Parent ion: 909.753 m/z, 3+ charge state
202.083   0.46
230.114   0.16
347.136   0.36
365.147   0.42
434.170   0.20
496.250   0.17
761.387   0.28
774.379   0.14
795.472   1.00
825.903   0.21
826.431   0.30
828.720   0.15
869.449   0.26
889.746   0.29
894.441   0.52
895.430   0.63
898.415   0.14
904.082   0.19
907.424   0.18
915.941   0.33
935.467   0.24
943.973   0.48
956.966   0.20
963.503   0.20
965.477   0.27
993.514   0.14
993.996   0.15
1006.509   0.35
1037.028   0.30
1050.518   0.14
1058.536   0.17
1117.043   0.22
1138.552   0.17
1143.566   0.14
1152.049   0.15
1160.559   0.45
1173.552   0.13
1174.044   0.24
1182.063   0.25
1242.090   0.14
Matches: not identified
Observed mass: 2726.237 Da

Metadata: Proteolysis: trypsin. The instrument in this experiment was Q Exactive HF; ions were fragmented by HCD.